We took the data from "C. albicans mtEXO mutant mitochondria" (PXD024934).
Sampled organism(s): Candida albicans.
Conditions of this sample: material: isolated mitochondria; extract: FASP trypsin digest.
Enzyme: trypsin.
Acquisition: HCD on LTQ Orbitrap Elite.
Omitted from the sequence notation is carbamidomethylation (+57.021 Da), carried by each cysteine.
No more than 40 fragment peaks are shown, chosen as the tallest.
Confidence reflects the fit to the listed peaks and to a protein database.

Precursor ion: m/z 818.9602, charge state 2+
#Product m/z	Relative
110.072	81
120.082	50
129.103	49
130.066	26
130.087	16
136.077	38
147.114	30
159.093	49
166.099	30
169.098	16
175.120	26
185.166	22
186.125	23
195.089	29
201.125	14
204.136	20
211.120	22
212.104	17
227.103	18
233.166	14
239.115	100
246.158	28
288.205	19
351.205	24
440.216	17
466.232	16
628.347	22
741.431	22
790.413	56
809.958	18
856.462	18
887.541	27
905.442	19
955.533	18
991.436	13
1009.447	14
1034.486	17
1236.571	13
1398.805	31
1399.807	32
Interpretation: HTPEITAPIVNGFLK
Estimated probability: 0.60
Runners-up: -
Ion assignments: 239.115: b2+, 110.072: imm. H, 120.082: imm. F, 129.103: y1-H2O+, 1399.807: y13+ 13C, 1398.805: y13+, 147.114: y1+, 887.541: y8+, 741.431: y14-H2O++, 211.120: a2+, 628.347: internal PIVNGF, 809.958: precursor-H2O++, 130.087: y1-NH3+
Probably mixed in: KDTSSASTSGSINWEDPNLDFGK [z=3] - 204.136: y2+, 351.205: y3+, 466.232: y4+, 790.413: y7+, 905.442: y8+, 1009.447: b11+, 1034.486: y9+, 1236.571: b13+